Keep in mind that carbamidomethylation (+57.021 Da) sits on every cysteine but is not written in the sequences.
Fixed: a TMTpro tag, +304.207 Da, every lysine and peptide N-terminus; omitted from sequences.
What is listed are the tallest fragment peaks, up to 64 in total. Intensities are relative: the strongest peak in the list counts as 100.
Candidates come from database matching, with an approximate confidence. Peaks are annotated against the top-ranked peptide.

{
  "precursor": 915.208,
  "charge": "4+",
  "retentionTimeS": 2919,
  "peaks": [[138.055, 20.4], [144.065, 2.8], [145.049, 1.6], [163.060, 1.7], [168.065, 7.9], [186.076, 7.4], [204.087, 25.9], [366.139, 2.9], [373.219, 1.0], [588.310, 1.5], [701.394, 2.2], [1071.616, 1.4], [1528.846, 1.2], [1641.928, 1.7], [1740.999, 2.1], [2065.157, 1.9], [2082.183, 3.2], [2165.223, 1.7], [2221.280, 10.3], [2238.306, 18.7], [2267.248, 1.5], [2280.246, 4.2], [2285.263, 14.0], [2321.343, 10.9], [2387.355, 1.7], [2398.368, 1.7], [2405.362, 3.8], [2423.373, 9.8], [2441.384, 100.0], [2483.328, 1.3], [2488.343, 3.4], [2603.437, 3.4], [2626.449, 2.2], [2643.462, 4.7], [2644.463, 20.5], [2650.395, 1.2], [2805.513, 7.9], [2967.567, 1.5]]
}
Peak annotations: 373.219 -> y3, 588.310 -> y5, 701.394 -> y6, 1071.616 -> y10, 138.055 -> HexNAc fragment, 144.065 -> HexNAc fragment, 168.065 -> HexNAc-2H2O, 186.076 -> HexNAc-H2O, 204.087 -> HexNAc, 366.139 -> HexHexNAc, 2238.306 -> Y0, 2441.384 -> Y1, 2644.463 -> Y2
Proposed peptide: GKAN(HexNAc3Hex5)STGTLVITNPTR - 90%
PTMs: an N-glycan of composition HexNAc3Hex5 on N4; Formula: C138[13C]14H259N27[15N]4O70; Monoisotopic mass: 3656.8011 Da; Matched intensity: 68%; Protein match: Contactin-1 (Cntn1, Q63198); Location: 491-506; Species: Rattus norvegicus; Observed mass: 3656.803 Da

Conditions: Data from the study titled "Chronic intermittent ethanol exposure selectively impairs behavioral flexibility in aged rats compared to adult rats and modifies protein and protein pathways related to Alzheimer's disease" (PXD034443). Origin (species): Rattus norvegicus. Sample conditions: material: hippocampus; time: young adult (8 weeks old at start); tmt mix: ethanol gavage and water gavage rats; fraction: 9. The peptides come from proteins digested with trypsin. Measurements were performed with Q Exactive HF as the instrument.